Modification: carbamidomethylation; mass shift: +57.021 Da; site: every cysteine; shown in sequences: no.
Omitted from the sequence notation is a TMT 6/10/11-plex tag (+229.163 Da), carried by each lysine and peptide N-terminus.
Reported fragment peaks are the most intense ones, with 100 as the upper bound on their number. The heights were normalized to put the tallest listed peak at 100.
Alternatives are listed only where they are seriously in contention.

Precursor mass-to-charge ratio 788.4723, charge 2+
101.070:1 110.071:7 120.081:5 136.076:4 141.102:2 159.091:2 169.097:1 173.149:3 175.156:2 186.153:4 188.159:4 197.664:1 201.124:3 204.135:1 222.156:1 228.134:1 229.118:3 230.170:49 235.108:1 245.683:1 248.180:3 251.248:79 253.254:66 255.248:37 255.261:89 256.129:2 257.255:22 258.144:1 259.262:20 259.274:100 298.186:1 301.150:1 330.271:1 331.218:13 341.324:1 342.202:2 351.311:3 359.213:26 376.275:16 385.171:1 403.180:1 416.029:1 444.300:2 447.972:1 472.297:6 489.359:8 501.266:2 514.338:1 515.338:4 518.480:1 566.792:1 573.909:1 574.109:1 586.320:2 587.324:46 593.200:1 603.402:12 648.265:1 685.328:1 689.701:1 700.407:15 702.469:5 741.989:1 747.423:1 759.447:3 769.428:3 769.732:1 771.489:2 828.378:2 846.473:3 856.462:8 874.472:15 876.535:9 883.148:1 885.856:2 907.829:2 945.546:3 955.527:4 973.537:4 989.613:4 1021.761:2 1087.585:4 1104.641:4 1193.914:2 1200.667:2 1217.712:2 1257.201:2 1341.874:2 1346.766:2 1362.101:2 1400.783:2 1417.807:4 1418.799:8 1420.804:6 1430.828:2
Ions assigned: 230.170 is tag ion; 301.150 is internal SVN; 331.218 is a1; 342.202 is internal IDL; 359.213 is b1; 376.275 is y1; 403.180 is internal DLSS; 444.300 is a2; 472.297 is b2; 489.359 is y2; 587.324 is b3; 603.402 is y3; 700.407 is b4; 702.469 is y4; 769.428 is b5-H2O; 771.489 is y5-H2O; 846.473 is a6; 856.462 is b6-H2O; 874.472 is b6; 876.535 is y6; 945.546 is a7; 955.527 is b7-H2O; 973.537 is b7; 989.613 is y7; 1087.585 is b8; 1104.641 is y8; 1200.667 is b9
Top candidate: EIDLSSVNLK
Certainty: almost certain, 99%
Mods: only the fixed ones
Molecular formula: C64[13C]8H124N14[15N]2O22
Share of listed intensity explained: 33%
Bonds covered: 8 of 9
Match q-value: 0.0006
Residues the ladder does not order: none

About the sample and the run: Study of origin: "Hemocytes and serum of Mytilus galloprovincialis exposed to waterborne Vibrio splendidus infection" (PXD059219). Biological source: Mytilus galloprovincialis. The sample: run type: fraction series; material: hemocytes; tmt mix: 5 control and 5 Vibrio splendidus infected pools; fraction: high pH fraction 5. Proteins were subjected to digestion with trypsin. Mass spectrometer used: LTQ Orbitrap Elite.